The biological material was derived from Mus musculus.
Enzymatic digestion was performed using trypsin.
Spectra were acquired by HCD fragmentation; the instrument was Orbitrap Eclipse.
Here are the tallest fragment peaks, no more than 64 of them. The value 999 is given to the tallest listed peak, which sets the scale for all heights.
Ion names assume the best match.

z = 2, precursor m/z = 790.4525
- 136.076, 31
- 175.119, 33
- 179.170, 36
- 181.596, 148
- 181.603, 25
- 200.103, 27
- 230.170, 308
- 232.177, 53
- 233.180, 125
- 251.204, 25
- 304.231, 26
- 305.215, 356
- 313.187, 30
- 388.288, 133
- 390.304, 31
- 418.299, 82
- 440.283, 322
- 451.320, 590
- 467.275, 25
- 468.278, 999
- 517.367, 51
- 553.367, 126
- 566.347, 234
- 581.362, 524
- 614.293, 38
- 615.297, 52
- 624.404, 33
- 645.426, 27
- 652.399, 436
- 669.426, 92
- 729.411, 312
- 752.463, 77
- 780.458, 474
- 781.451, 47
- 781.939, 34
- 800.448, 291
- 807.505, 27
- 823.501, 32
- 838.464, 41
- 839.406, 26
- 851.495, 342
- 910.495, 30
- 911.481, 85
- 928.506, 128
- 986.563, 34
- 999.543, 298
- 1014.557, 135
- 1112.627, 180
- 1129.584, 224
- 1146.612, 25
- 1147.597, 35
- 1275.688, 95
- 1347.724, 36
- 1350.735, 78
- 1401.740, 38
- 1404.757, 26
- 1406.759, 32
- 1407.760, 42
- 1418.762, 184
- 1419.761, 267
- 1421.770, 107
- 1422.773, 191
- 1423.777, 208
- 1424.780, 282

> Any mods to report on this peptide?
Yes. Modification entry: a TMTpro tag on the N-terminus and a TMTpro tag on K8.

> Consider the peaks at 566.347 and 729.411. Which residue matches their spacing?
The gap equals 163.064 and corresponds to tyrosine (Y), which has a residue mass of 163.063.

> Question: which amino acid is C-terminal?
That is lysine (K).

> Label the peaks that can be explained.
Imm-Y (136.076); internal-AQ (200.103); intact tag (305.215); internal-IAQ (313.187); a1 (440.283); y1 (451.320); b1 (468.278); a2 (553.367); y2 (566.347); b2 (581.362); a3 (624.404); b3 (652.399); y3 (729.411); a4 (752.463); b4 (780.458); precursor-18^2 (781.451); precursor-17^2 (781.939); y4 (800.448); a5 (823.501); b5 (851.495); y5-18 (910.495); y5-17 (911.481); y5 (928.506); a6 (986.563); y6 (999.543); b6 (1014.557); y7 (1112.627); b7 (1129.584)

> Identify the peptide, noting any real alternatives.
(+304.21)-YIAQAYDK(+304.21)
Match confidence: 0.99

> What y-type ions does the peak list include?
y1, y2, y3, y4, y5, y6 and y7.

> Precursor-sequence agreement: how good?
With a calculated m/z of 790.4524, the error comes to +0.1 ppm.

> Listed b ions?
b1, b2, b3, b4, b5, b6 and b7.

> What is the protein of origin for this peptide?
Heat shock protein 75 kDa, mitochondrial (Trap1, Q9CQN1), residues 319 to 326.